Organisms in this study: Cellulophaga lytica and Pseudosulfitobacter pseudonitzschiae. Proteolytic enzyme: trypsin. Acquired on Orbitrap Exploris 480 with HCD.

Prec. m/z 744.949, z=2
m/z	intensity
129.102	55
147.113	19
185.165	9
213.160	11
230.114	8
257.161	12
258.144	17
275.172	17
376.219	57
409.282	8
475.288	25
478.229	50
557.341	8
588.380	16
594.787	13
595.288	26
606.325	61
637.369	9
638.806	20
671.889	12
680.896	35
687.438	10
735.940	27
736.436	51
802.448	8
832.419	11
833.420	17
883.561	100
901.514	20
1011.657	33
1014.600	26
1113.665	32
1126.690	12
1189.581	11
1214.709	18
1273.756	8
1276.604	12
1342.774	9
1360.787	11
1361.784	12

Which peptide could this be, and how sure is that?
* KSFDKPVVIVTQK (confidence 0.90)

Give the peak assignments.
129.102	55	y_1-H2O
147.113	19	y_1
185.165	9	internal VI-CO
213.160	11	internal VI
230.114	8	internal TQ
257.161	12	y_2-H2O
258.144	17	y_2-NH3
275.172	17	y_2
376.219	57	y_3
409.282	8	internal PVVI
475.288	25	y_4
478.229	50	b_4
557.341	8	b_10++
588.380	16	?
594.787	13	?
595.288	26	?
606.325	61	b_5
637.369	9	?
638.806	20	?
671.889	12	b_12++
680.896	35	y_12++
687.438	10	y_6
735.940	27	precursor-H2O++
736.436	51	precursor-NH3++
802.448	8	b_7
832.419	11	?
833.420	17	?
883.561	100	y_8
901.514	20	b_8
1011.657	33	y_9
1014.600	26	b_9
1113.665	32	b_10
1126.690	12	y_10
1189.581	11	?
1214.709	18	b_11
1273.756	8	y_11
1276.604	12	?
1342.774	9	b_12
1360.787	11	y_12
1361.784	12	y_12 13C

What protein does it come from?
Putative aminopeptidase (Celly_0601, F0RAP3, Cellulophaga lytica), residues 290 to 302.

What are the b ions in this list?
b4, b5, b7, b8, b9, b10, b11 and b12.

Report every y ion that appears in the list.
y1, y2, y3, y4, y6, y8, y9, y10, y11 and y12.